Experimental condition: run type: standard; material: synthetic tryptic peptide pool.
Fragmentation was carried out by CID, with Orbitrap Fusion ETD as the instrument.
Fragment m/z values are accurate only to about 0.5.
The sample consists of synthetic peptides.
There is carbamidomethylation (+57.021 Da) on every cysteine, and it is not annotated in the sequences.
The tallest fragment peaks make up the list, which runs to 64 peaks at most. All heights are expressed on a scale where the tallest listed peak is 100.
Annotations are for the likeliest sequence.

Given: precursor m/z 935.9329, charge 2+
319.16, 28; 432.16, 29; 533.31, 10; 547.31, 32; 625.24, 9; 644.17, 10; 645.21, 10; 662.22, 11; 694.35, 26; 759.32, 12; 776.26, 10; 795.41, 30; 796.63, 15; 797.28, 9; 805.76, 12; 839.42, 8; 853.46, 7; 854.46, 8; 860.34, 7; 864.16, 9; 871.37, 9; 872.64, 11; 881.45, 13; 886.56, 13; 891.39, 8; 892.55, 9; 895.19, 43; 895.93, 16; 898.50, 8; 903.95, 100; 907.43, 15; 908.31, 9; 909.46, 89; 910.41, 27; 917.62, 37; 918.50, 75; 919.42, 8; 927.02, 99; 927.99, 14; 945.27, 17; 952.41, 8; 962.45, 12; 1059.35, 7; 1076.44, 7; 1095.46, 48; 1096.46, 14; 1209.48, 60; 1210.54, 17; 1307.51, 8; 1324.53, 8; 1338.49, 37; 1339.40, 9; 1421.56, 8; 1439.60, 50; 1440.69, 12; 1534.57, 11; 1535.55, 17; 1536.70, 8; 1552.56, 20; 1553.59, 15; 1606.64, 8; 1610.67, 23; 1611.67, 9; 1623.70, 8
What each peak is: 319.16 is y_3 +ATK, 547.31 is y_5 +DI, 694.35 is y_6 +F, 795.41 is y_7 +T, 909.46 is y_8 +N, 1095.46 is y_9 +W, 1209.48 is y_10 +N, 1338.49 is y_11 +E, 1439.60 is y_12 +T, 1610.67 is y_14 +GN, 805.76 is y_14^2, 533.31 is b_5, 662.22 is b_6 +E, 776.26 is b_7 +N, 962.45 is b_8 +W, 1076.44 is b_9 +N, 1324.53 is b_11 +TF, 1552.56 is b_13 +DI, 1623.70 is b_14 +A, 891.39 is y_8-18, 853.46 is y_15-18^2, 644.17 is b_6-18, 759.32 is b_7-17, 945.27 is b_8-17, 1059.35 is b_9-17, 1307.51 is b_11-17, 1534.57 is b_13-18, 1535.55 is b_13-17, 1606.64 is b_14-17, 432.16 is b_4 or y_4, 1421.56 is y_12-18 or b_12-18, 927.02 is p-18^2, 910.41 is y_8 iso1, 1096.46 is y_9 iso1, 1210.54 is y_10 iso1, 1339.40 is y_11 iso1, 1440.69 is y_12 iso1, 1536.70 is b_13-17 iso1, 1611.67 is y_14 iso1
Rank 1: M[+15.9949]LGNTENWNTFDIATK 99%
Molecular formula: C81H123N21O28S
Matched intensity: 64%
Bonds covered: 11 of 15
Residues whose order the peaks leave open: M1-L2, G3-N4, D12-I13, T15-K16